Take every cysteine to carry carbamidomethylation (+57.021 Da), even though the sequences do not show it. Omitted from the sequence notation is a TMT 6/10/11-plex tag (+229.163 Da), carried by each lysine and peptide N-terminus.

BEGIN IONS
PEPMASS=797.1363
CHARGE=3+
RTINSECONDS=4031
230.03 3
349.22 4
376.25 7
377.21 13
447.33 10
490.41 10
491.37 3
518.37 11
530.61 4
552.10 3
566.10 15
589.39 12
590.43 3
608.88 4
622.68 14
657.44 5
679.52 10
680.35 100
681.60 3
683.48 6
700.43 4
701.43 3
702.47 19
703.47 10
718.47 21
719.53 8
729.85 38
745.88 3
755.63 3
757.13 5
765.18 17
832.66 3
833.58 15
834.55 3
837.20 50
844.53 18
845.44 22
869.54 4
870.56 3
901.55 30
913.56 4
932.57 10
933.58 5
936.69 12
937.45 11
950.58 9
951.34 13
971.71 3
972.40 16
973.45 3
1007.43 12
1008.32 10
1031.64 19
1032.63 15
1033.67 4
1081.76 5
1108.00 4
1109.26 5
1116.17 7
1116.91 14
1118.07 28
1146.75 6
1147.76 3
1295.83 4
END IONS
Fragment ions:
349.22 → a1
376.25 → y1
377.21 → b1
447.33 → y2
490.41 → b2
491.37 → b2+i
518.37 → y3
566.10 → b6²⁺
589.39 → y4
590.43 → y4+i
622.68 → b7²⁺
680.35 → b8²⁺
700.43 → y5-H2O
702.47 → b4
703.47 → b4+i
718.47 → y5
719.53 → y5+i
729.85 → b9²⁺
833.58 → y6
834.55 → y6+i
844.53 → y12²⁺
932.57 → y7
933.58 → y7+i
936.69 → b13²⁺
950.58 → y14²⁺
972.40 → b14²⁺
1007.43 → y15²⁺ or b15²⁺
1031.64 → y8
1032.63 → y8+i
1146.75 → y9
1147.76 → y9+i
Sequence: FLPDKAIDVVDEAAAK
Confidence in the match: 99%
Modified residues: only the fixed ones; Calculated monoisotopic mass: 2388.3873 Da; Intensity explained: 60%; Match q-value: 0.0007; Measured neutral mass: 2388.387 Da; Order taken from the database: P3-D4, K5-A6

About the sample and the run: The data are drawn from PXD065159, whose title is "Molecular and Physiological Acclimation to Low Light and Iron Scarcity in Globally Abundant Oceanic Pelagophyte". Sample origin: Pelagomonas calceolata. Sample conditions: strain: CCMP1756; material: cells; medium: Aquil synthetic seawater; mixed conditions: iron replete, deplete and resupply at high and low light, day and night, plus pooled reference; fraction: 3. Proteins were proteolysed with trypsin. The spectra come from LTQ Orbitrap Velos, and fragmentation was by CID. Fragment tolerance: 0.5 m/z.